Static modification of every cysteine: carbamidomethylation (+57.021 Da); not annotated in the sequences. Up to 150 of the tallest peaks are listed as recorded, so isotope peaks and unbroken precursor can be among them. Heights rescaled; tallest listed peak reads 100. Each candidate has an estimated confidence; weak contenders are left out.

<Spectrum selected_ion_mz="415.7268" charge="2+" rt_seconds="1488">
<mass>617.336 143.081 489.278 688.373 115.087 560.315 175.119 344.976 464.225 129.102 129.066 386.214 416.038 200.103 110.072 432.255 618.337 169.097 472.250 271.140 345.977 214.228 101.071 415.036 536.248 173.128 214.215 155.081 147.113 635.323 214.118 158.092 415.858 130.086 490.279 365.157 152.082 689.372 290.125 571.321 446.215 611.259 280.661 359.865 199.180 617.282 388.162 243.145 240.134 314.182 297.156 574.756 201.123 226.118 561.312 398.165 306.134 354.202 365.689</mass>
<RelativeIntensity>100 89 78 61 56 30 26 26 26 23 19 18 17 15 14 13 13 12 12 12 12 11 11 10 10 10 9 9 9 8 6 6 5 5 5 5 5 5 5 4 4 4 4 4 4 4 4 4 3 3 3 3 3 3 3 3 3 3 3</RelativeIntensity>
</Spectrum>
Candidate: AAAGAGGSLR
Confidence in the match: very strong
PTMs: none
Elemental formula: C33H59N13O12
Theoretical neutral mass: 829.4406 Da
Precursor error: -1.9 ppm
Cleavages seen: 6 of 9
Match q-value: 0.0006
Source protein: Leucine zipper putative tumor suppressor 2 (Lzts2, Q91YU6)
Residues: 565-574
Taxon: Mus musculus
What each peak is:
101.071 → internal AG-CO
115.087 → a2
129.066 → internal AG
143.081 → b2
158.092 → y1-NH3
173.128 → internal SL-CO
175.119 → y1
200.103 → internal AAG
201.123 → internal SL
214.118 → b3
243.145 → a4
271.140 → b4
280.661 → y6 2+
432.255 → y4
472.250 → y5-NH3
489.278 → y5
490.279 → y5 13C
560.315 → y6
617.336 → y7
618.337 → y7 13C
688.373 → y8
689.372 → y8 13C

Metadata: The sample is from Mus musculus. Sample details: strain: mHippoE-2; material: hippocampal cell line lysate; extract: RNA pulldown, streptavidin-agarose, biotin elution. Digestion: trypsin. Note that the instrument was Q Exactive HF.